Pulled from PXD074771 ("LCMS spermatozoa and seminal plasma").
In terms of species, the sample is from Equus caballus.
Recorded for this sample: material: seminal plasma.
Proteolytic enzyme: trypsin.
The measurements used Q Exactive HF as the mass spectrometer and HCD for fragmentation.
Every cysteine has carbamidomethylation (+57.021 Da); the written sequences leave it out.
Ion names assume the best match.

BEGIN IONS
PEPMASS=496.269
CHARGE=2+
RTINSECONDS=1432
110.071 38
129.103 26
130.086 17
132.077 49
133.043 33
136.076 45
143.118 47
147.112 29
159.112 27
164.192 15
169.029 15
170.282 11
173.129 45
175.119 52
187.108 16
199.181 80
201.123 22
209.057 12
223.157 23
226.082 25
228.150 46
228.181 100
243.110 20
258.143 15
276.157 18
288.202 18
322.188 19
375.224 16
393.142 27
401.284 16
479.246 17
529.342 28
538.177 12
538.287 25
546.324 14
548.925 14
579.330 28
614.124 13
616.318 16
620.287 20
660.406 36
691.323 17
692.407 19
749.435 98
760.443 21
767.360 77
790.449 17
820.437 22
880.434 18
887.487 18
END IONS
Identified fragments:
- imm(Y), 136.076
- y1+, 175.119
- b2-NH3+, 226.082
- b2+, 243.110
- y2+, 288.202
- y6++, 375.224
- y3+, 401.284
- y4+, 529.342
- y5+, 692.407
- y6+, 749.435
Best hit: NQGYQLLR (confidence 0.99)
Mods: none; Formula: C43H70N14O13; Calculated monoisotopic mass: 990.5247 Da; Matched intensity: 23%; Bonds covered: 6 of 7; Organism: Equus caballus; Residues the ladder does not order: N1-Q2